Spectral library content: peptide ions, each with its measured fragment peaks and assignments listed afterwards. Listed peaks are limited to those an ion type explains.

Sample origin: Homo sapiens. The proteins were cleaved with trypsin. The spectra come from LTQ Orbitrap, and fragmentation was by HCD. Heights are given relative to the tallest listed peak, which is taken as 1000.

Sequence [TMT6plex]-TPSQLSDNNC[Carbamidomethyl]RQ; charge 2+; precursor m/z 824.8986
Mz 157.097 Int 47 "internal PS-CO"
Mz 185.092 Int 94 "internal PS"
Mz 230.170 Int 725 "cleaved tag"
Mz 286.152 Int 87 "y2-NH3"
Mz 303.223 Int 513 "a1"
Mz 313.151 Int 60 "internal PSQ"
Mz 331.218 Int 1000 "b1"
Mz 446.182 Int 55 "y3-NH3"
Mz 463.207 Int 72 "y3"
Mz 515.302 Int 58 "b3"
Mz 560.224 Int 42 "y4-NH3"
Mz 615.366 Int 59 "a4"
Mz 643.360 Int 205 "b4"
Mz 659.792 Int 60 "y11++"
Mz 674.265 Int 61 "y5-NH3"
Mz 691.293 Int 768 "y5"
Mz 751.864 Int 190 "b11++"
Mz 756.447 Int 156 "b5"
Mz 806.317 Int 80 "y6"
Mz 815.892 Int 248 "precursor-H2O++"
Mz 816.387 Int 299 "precursor-NH3++"
Mz 843.475 Int 64 "b6"
Mz 893.353 Int 163 "y7"
Mz 958.502 Int 284 "b7"
Mz 1006.437 Int 100 "y8"
Mz 1072.547 Int 72 "b8"
Mz 1134.490 Int 64 "y9"
Mz 1186.584 Int 56 "b9"
Mz 1221.526 Int 117 "y10"
Mz 1300.568 Int 45 "y11-H2O"
Mz 1301.556 Int 100 "y11-NH3"
Mz 1318.576 Int 839 "y11"
Confidence in the match: very high

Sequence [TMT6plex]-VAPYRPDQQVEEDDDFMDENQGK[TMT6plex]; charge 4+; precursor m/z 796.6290
Mz 102.055 Int 74 "imm. E"
Mz 104.053 Int 65 "imm. M"
Mz 120.081 Int 411 "imm. F"
Mz 217.082 Int 58 "internal ED-CO"
Mz 230.170 Int 175 "cleaved tag"
Mz 245.076 Int 94 "internal ED"
Mz 247.075 Int 56 "internal MD"
Mz 301.243 Int 36 "a1"
Mz 329.239 Int 111 "b1"
Mz 376.275 Int 287 "y1"
Mz 400.275 Int 91 "b2"
Mz 408.749 Int 44 "b5++"
Mz 433.296 Int 704 "y2"
Mz 514.789 Int 164 "b7++"
Mz 544.327 Int 89 "y3-NH3"
Mz 561.354 Int 213 "y3"
Mz 578.818 Int 41 "b8++"
Mz 642.847 Int 173 "b9++"
Mz 658.373 Int 89 "y4-NH3"
Mz 675.398 Int 168 "y4"
Mz 692.382 Int 236 "b10++"
Mz 756.904 Int 237 "b11++"
Mz 786.426 Int 43 "y5-H2O"
Mz 787.408 Int 80 "y5-NH3"
Mz 804.442 Int 70 "y5"
Mz 821.426 Int 110 "b12++"
Mz 878.937 Int 146 "b13++"
Mz 879.438 Int 174 "b13++ isotope"
Mz 902.440 Int 109 "y6-NH3"
Mz 919.465 Int 122 "y6"
Mz 936.451 Int 135 "b14++"
Mz 984.958 Int 80 "b15-H2O++"
Mz 985.459 Int 116 "b15-NH3++"
Mz 993.963 Int 1000 "b15++"
Mz 1028.570 Int 107 "b7"
Mz 1067.499 Int 252 "b16++"
Mz 1190.529 Int 76 "b18++"
Confidence in the match: very high